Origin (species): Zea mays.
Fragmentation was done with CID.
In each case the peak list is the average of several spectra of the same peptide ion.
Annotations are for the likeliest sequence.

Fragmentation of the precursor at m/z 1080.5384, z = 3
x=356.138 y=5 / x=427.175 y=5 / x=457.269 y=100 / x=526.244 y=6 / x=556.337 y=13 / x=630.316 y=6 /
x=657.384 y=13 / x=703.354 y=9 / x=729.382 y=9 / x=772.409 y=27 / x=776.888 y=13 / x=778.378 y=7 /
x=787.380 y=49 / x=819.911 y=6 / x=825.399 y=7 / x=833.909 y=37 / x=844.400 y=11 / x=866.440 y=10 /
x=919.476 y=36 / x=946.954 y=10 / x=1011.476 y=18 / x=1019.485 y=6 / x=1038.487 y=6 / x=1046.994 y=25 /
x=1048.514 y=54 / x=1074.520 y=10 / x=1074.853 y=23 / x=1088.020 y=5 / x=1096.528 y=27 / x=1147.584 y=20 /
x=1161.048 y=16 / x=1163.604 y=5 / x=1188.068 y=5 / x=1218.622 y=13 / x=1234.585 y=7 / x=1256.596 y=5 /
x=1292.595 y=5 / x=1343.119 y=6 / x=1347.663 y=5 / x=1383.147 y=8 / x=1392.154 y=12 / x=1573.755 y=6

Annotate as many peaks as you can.
457.269 -> y4; 556.337 -> y5 +V; 657.384 -> y6 +T; 772.409 -> y7 +D; 919.476 -> y8 +F; 1048.514 -> y9 +E; 1147.584 -> y10 +V; 1218.622 -> y11 +A; 1347.663 -> y12 +E; 1573.755 -> y14 +PE; 787.380 -> y14^2; 844.400 -> y15^2 +N; 630.316 -> b6; 729.382 -> b7 +V; 866.440 -> b8 +H; 1163.604 -> b11 +PSI; 703.354 -> b13^2 +NQ; 776.888 -> b14^2 +F; 833.909 -> b15^2 +N; 946.954 -> b17^2 +PE; 1011.476 -> b18^2 +E; 1046.994 -> b19^2 +A; 1096.528 -> b20^2 +V; 1161.048 -> b21^2 +E; 1234.585 -> b22^2 +F; 1392.154 -> b25^2 +DTV; 778.378 -> y14-H2O^2; 825.399 -> b15-NH3^2; 1038.487 -> b19-NH3^2; 1088.020 -> b20-NH3^2; 1383.147 -> b25-H2O^2; 1074.520 -> p-H2O^3; 1074.853 -> p-NH3^3; 356.138 -> PEE internal; 427.175 -> PEEA internal; 526.244 -> PEEAV internal

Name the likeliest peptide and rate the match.
AITTGWVHPSINQFNPEEAVEFDTVPNVK
Chance of being right: 0.99
Also possible: none

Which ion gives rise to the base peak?
At m/z 457.269 the ion is y4, which denotes the last 4 residues (PNVK), charge 1+.

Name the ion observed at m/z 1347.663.
m/z 1347.663 is labelled y12, which refers to the last 12 residues (EAVEFDTVPNVK), charge 1+.